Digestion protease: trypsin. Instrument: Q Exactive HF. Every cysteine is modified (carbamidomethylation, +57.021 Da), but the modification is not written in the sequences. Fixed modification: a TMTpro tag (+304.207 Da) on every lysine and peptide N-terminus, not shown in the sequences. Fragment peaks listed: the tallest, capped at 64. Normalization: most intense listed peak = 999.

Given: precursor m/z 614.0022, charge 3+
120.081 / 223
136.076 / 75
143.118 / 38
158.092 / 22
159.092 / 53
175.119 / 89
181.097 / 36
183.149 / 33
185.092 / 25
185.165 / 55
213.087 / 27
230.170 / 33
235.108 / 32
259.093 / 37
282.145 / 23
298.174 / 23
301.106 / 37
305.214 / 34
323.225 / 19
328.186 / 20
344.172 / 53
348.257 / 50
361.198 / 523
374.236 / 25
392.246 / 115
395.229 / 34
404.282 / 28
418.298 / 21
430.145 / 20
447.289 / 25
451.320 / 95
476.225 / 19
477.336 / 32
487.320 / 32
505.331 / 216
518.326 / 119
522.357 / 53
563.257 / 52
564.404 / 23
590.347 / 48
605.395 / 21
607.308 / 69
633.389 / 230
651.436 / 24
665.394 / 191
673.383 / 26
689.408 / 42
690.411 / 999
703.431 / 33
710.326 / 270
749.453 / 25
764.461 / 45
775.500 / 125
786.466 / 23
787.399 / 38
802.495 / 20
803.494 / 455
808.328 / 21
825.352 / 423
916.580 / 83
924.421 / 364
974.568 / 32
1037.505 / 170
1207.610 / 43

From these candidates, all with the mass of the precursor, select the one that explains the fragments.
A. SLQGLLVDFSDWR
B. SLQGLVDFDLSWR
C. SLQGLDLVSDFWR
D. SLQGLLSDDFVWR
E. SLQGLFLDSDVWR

A, sequence SLQGLLVDFSDWR. Tally of matched b and y ions: 15 for A, 9 for B, 10 for C, 11 for D and 9 for E.

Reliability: 99%
Ions assigned: 120.08 [imm F], 158.09 [y1-NH3], 159.09 [imm W], 175.12 [y1], 235.11 [int. FS], 305.21 [tag ion], 328.19 [int. LVD], 344.17 [y2-NH3], 361.20 [y2], 392.25 [b1], 476.23 [y3], 477.34 [a2], 487.32 [b2-H2O], 505.33 [b2], 563.26 [y4], 605.40 [a3], 633.39 [b3], 673.38 [b4-NH3], 690.41 [b4], 710.33 [y5], 775.50 [a5], 786.47 [b5-NH3], 803.49 [b5], 808.33 [y6-NH3], 825.35 [y6], 916.58 [b6], 924.42 [y7], 1037.51 [y8], 1207.61 [y10]